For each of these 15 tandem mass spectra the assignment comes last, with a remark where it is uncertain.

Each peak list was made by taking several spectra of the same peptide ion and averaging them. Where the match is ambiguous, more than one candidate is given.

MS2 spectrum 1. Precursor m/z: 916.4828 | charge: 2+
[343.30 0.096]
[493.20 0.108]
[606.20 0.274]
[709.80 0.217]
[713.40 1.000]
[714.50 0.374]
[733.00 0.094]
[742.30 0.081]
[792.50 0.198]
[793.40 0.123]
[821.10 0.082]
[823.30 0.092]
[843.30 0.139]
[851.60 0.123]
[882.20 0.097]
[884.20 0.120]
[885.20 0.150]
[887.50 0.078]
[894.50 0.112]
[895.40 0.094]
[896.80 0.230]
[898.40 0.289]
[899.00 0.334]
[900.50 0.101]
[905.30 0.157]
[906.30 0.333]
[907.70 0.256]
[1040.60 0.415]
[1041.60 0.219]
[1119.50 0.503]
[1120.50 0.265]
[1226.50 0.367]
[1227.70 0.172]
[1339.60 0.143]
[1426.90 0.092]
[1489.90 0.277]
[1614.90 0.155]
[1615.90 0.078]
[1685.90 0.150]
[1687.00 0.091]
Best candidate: VSRPSADTIIGELSGMAK [very high, 99%]
Annotation: b3 343.30, y5 493.20, y6 606.20, b7 713.40, b7+i 714.50, y8 792.50, y8+i 793.40, y9-H2O 887.50, y9 905.30, prec-H2O^2 907.70, b10 1040.60, b10+i 1041.60, y11 1119.50, y11+i 1120.50, b12 1226.50, b12+i 1227.70, b13 1339.60, b14 1426.90, y15 1489.90, b16 1614.90, b16+i 1615.90, b17 1685.90, b17+i 1687.00

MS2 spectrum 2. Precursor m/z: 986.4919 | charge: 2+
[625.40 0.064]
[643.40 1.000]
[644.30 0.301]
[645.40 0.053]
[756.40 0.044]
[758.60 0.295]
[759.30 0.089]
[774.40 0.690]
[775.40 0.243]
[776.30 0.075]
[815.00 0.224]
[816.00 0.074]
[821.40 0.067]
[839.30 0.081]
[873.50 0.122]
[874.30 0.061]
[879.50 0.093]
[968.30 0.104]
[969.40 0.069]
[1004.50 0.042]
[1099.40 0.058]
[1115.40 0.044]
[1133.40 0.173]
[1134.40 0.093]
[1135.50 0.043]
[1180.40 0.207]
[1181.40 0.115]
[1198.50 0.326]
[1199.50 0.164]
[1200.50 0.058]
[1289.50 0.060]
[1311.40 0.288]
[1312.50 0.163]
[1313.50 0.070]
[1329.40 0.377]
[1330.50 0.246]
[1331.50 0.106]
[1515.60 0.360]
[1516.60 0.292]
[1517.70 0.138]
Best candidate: TIELPEGVEMVMPGDNIK [very high, 99%]
Annotation: y6-H2O 625.40, y6 643.40, y6+i 644.30, y7-H2O 756.40, y14^2 758.60, y7 774.40, y7+i 775.40, y15^2 815.00, b8-H2O 821.40, b8 839.30, y8 873.50, y16^2 879.50, b9 968.30, b9+i 969.40, y9 1004.50, b10 1099.40, y10-H2O 1115.40, y10 1133.40, y10+i 1134.40, b11-H2O 1180.40, b11-H2O+i 1181.40, b11 1198.50, b11+i 1199.50, y12 1289.50, b12-H2O 1311.40, b12-H2O+i 1312.50, b12 1329.40, b12+i 1330.50, y14 1515.60, y14+i 1516.60

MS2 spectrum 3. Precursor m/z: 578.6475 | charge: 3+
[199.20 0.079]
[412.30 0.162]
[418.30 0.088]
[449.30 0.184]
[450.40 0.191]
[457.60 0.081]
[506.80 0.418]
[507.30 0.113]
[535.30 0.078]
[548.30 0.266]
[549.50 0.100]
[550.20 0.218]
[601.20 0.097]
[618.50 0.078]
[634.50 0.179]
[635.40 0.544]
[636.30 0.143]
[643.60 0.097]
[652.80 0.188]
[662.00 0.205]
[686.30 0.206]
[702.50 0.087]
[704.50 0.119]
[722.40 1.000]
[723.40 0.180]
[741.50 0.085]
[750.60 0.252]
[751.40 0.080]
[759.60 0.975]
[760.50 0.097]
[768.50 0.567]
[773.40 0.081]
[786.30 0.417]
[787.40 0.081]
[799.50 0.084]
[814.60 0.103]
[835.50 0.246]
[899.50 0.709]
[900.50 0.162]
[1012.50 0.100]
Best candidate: VVNVSTGEILSSVNTSK [very high, 99%]
Annotation: b2 199.20, b4 412.30, y8^2 418.30, y4 449.30, b9^2 450.40, b10^2 506.80, y5 548.30, b11^2 550.20, y12^2 618.50, b13-H2O^2 634.50, y6 635.40, y6+i 636.30, b13^2 643.60, y13^2 662.00, y14-H2O^2 702.50, y7 722.40, y7+i 723.40, y15-H2O^2 759.60, y15^2 768.50, b8 786.30, b8+i 787.40, y8 835.50, b9 899.50, b9+i 900.50, b10 1012.50

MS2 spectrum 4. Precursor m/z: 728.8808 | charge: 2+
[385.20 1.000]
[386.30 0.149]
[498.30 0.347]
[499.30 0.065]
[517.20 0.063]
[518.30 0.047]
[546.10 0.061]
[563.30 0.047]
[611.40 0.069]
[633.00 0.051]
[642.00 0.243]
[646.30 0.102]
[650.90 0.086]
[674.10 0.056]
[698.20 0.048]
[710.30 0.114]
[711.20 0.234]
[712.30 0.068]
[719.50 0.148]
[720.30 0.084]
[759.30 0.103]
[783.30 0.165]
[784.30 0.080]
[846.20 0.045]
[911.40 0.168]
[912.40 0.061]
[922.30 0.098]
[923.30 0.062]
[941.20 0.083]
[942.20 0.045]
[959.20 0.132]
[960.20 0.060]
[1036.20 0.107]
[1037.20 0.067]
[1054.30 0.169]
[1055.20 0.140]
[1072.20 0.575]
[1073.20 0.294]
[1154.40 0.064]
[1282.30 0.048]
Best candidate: SSQGWQGDIIPLR [very high, 99%]
Annotation: y3 385.20, y3+i 386.30, y4 498.30, y4+i 499.30, b5 546.10, y5 611.40, y11^2 642.00, b6 674.10, y7 783.30, y7+i 784.30, b8 846.20, y8 911.40, y8+i 912.40, b9-H2O 941.20, b9 959.20, b9+i 960.20, b10-H2O 1054.30, b10-H2O+i 1055.20, b10 1072.20, b10+i 1073.20, y10 1154.40

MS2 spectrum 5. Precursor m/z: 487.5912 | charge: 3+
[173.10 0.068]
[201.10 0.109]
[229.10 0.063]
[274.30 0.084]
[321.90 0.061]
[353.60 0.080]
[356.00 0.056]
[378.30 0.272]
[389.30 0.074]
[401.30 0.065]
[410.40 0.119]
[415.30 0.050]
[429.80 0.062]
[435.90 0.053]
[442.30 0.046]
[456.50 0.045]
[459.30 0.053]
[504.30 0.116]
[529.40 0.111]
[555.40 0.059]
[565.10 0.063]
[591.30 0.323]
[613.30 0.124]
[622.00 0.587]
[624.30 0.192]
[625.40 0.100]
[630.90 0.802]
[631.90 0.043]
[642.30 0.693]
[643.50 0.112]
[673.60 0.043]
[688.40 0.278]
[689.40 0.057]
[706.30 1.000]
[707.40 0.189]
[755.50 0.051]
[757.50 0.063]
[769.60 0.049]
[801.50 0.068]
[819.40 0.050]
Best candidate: TVLTNLLDSDDVR [very high, 99%]
Annotation: a2 173.10, b2 201.10, y2 274.30, b6^2 321.90, y6^2 353.60, b7^2 378.30, y3 389.30, y7^2 410.40, b4 415.30, b8^2 435.90, y4 504.30, b5 529.40, y5 591.30, y11-H2O^2 622.00, y11^2 630.90, b6 642.30, y6-H2O 688.40, y6-H2O+i 689.40, y6 706.30, y6+i 707.40, b7 755.50, y7 819.40

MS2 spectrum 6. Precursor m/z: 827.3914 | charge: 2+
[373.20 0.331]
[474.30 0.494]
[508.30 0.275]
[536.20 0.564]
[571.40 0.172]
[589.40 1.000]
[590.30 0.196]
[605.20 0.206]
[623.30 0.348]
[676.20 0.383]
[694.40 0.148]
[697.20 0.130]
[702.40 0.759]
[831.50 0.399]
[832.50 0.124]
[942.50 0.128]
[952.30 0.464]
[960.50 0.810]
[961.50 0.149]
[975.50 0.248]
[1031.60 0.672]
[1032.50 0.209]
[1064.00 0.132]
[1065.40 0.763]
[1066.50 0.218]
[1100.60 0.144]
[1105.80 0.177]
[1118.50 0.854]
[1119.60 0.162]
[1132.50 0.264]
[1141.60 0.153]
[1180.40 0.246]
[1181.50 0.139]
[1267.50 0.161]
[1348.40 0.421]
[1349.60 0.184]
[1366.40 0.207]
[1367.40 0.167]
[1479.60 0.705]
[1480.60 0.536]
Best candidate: Q[-17.0265]FNYSAEELDSVIR [very high, 99%]
Annotation: b3 373.20, y4 474.30, a4 508.30, b4 536.20, y5-H2O 571.40, y5 589.40, y5+i 590.30, b5-H2O 605.20, b5 623.30, b6-H2O 676.20, b6 694.40, y6 702.40, y7 831.50, y7+i 832.50, y8-H2O 942.50, b8 952.30, y8 960.50, y8+i 961.50, y9 1031.60, y9+i 1032.50, b9 1065.40, b9+i 1066.50, y10-H2O 1100.60, y10 1118.50, y10+i 1119.60, b10 1180.40, b10+i 1181.50, b11 1267.50, b12 1366.40, b12+i 1367.40, b13 1479.60, b13+i 1480.60

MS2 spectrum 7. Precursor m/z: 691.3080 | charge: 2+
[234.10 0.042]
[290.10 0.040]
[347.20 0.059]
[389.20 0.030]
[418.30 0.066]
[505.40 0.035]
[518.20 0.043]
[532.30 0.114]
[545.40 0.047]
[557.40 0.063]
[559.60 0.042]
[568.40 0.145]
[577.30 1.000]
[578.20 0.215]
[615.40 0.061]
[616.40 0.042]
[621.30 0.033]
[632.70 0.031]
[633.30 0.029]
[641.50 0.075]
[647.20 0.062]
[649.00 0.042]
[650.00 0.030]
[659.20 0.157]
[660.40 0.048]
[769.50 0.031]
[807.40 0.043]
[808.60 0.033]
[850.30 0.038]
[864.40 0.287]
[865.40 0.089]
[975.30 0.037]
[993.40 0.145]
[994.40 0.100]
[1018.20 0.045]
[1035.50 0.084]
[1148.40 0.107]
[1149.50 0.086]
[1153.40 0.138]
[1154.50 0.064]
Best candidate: VEC[+57.0215]EGQM[+15.9949]NALSK [very high, 99%]
Annotation: y2 234.10, y3 347.20, b3 389.20, y4 418.30, b4 518.20, y5 532.30, y10-H2O^2 568.40, y10^2 577.30, y7 807.40, b7 850.30, y8 864.40, y8+i 865.40, y9 993.40, y9+i 994.40, b9 1035.50, b10 1148.40, b10+i 1149.50, y10 1153.40, y10+i 1154.50

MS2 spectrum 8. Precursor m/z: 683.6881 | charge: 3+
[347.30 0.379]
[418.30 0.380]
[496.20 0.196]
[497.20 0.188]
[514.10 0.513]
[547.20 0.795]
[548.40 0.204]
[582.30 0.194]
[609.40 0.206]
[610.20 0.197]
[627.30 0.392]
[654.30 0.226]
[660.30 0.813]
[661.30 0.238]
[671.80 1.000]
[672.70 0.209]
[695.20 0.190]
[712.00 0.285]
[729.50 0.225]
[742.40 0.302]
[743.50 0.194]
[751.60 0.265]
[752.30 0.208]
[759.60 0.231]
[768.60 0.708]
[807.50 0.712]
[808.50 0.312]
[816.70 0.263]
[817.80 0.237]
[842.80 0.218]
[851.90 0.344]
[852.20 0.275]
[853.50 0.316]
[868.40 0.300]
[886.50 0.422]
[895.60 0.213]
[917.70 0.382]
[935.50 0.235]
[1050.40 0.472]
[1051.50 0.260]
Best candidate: NTQAVLDGSLDQFIEASLK [very high, 99%]
Annotation: y3 347.30, y4 418.30, b5-H2O 496.20, b5 514.10, y5 547.20, y10^2 582.30, b6-H2O 609.40, b6 627.30, y12^2 654.30, y6 660.30, y6+i 661.30, b13^2 695.20, y13^2 712.00, b7 742.40, b14^2 752.30, y14-H2O^2 759.60, y14^2 768.60, y7 807.50, y7+i 808.50, b15^2 816.70, b16-H2O^2 842.80, b16^2 851.90, y16^2 853.50, b9 886.50, b17^2 895.60, y17^2 917.70, y8 935.50, y9 1050.40, y9+i 1051.50

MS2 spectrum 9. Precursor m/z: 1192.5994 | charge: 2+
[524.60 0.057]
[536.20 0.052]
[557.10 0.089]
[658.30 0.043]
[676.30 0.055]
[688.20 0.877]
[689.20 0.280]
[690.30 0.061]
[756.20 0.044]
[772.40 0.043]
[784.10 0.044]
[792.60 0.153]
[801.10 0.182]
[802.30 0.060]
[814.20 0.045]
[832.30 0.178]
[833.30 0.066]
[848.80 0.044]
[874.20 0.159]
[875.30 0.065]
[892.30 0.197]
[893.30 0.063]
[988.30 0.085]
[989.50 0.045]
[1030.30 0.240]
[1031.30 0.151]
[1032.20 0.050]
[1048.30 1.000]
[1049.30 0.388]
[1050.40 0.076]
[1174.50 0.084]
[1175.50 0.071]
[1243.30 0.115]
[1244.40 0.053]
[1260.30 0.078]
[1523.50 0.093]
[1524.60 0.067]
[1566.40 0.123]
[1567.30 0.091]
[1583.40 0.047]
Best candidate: Q[-17.0265]LAFNMLPLLPDSEGSVREER [high, 90%]
Annotation: b5 557.10, y5 or b6 688.20, b7-NH3 784.10, y14^2 792.60, b7 801.10, y7-H2O 814.20, y7 832.30, y7+i 833.30, y15^2 848.80, y9-H2O 1030.30, y9 1048.30, y9+i 1049.30, y11 1260.30

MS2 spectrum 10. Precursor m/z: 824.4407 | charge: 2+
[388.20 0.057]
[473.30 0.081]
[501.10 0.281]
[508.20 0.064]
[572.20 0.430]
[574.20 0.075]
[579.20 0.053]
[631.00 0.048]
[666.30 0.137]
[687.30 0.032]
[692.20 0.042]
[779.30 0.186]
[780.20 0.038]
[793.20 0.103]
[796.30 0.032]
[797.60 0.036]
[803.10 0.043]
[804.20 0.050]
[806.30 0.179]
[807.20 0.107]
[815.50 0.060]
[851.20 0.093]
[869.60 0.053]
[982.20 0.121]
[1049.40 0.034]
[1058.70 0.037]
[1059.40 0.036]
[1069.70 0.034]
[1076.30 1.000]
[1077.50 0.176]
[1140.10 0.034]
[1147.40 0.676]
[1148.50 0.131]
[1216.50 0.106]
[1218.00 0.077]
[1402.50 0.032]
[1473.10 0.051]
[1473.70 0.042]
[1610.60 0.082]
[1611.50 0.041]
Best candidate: Q[-17.0265]YLIAPSILSADFAR [very high, 99%]
Annotation: b3 388.20, a4 473.30, b4 501.10, y4 508.20, b5 572.20, y11^2 574.20, y5 579.20, y12^2 631.00, y6 666.30, y13^2 687.30, y7 779.30, y7+i 780.20, prec-H2O^2 815.50, b8-H2O 851.20, b8 869.60, b9 982.20, y10-NH3 1059.40, b10 1069.70, y10 1076.30, y10+i 1077.50, y11 1147.40, y11+i 1148.50, b13 1402.50, b14 1473.70

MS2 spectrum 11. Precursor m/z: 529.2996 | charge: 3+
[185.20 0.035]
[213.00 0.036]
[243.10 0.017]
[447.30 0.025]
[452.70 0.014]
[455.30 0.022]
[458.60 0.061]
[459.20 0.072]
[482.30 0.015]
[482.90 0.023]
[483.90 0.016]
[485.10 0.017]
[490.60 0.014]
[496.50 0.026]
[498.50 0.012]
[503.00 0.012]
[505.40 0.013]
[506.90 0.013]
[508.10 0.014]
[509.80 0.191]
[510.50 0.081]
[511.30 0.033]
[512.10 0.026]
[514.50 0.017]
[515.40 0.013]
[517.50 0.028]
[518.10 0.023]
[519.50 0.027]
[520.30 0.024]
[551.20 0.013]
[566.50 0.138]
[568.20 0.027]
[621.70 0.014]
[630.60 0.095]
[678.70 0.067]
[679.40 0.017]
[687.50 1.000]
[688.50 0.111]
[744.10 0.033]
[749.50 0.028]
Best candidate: VINQLTGGLAGMAKGR [high, 90%]
Annotation: a2 185.20, b2 213.00, b4 455.30, y10^2 459.20, y11^2 509.80, y12^2 566.50, b5 568.20, y13^2 630.60, y14^2 687.50, y15^2 744.10

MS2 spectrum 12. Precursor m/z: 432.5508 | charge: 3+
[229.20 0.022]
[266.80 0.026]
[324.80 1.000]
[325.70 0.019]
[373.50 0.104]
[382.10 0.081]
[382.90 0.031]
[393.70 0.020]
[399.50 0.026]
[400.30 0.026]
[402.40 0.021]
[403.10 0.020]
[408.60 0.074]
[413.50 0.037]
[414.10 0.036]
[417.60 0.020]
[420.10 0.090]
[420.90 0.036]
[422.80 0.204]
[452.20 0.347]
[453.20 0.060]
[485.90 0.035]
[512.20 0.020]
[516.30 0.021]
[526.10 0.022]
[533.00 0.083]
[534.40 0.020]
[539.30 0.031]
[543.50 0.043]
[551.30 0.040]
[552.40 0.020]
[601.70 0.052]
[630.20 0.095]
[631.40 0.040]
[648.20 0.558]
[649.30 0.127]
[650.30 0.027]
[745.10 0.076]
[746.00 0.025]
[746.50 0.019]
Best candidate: QSGFLDPVNYR [very high, 99%]
Annotation: y5^2 or b6^2 324.80, y6^2 382.10, b4 420.10, b8^2 422.80, y3 452.20, y3+i 453.20, b5 or y4-H2O 533.00, y4 551.30, b6-H2O 630.20, y5 or b6 648.20

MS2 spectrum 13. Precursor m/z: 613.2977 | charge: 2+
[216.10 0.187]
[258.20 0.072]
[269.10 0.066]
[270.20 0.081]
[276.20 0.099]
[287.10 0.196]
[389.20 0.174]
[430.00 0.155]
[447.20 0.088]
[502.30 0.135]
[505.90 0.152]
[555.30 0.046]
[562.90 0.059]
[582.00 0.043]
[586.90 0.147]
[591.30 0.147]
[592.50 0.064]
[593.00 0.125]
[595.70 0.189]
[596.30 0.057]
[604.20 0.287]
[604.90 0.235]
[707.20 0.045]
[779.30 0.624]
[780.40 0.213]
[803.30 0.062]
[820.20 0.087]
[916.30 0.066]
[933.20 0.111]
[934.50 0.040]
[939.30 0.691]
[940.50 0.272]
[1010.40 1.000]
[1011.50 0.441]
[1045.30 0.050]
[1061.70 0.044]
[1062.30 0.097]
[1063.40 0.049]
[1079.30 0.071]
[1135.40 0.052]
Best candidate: TNAC[+57.0215]YNLLEK [very high, 99%]
Annotation: b2 216.10, y2-H2O 258.20, b3-H2O 269.10, b3-NH3 270.20, y2 276.20, b3 287.10, y3 389.20, b4-NH3 430.00, b4 447.20, y4 502.30, y8^2 505.90, y9^2 562.90, prec-H2O^2 604.20, b6-NH3 707.20, y6 779.30, y6+i 780.40, b7-NH3 820.20, y7 939.30, y8 1010.40, y8+i 1011.50, b9-NH3 1062.30, b9-NH3+i 1063.40, b9 1079.30

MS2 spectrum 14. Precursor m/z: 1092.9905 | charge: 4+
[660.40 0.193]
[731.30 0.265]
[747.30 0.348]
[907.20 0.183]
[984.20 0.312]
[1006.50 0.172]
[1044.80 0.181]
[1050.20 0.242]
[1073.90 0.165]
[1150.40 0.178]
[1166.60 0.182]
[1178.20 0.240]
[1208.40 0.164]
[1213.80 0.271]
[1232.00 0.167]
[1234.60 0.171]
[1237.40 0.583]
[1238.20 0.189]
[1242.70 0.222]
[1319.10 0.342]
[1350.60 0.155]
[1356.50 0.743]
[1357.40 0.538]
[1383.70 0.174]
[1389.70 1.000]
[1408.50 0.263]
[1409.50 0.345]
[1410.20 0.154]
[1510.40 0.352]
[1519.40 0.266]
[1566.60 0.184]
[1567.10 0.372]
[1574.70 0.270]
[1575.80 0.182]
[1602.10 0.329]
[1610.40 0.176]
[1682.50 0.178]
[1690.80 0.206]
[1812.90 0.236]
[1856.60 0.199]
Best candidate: VSIDTSSLQYENDDLMRPDFNNDDYAIAC[+57.0215]C[+57.0215]VSPM[+15.9949]IVGK [low, 60%] or other [low, 40%]
Annotation: y6 660.40, y7 747.30, b17^2 984.20, y9 1006.50, y10 1166.60, y11 1237.40, y34^3 1319.10, y12 1350.60, b26^2 1510.40, b27^2 1567.10, b28^2 1602.10

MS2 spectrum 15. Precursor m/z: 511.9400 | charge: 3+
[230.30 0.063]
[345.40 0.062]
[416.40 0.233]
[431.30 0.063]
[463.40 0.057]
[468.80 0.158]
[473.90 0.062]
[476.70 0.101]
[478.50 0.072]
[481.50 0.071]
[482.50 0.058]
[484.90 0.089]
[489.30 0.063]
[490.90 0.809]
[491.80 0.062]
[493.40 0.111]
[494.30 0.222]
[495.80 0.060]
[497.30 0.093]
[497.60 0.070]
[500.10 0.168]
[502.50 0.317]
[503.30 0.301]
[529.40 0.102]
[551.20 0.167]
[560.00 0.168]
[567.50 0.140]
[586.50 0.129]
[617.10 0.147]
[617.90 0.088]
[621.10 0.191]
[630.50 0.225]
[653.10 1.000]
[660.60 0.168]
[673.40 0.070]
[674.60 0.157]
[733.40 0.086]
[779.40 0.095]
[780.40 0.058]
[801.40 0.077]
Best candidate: TKADQEKM[+15.9949]GLALGR [very high, 99%]
Annotation: b2 230.30, y3 345.40, y4 or b4 416.40, y8^2 431.30, y13^3 478.50, b9-H2O^2 494.30, y9^2 495.80, y5 529.40, b10^2 or y10^2 560.00, y6 586.50, y12^2 653.10, b6 673.40, y7 733.40, b7 801.40

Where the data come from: Sample from Escherichia coli. Dissociation method: CID. The fragment scans are low resolution (about ±0.5 m/z).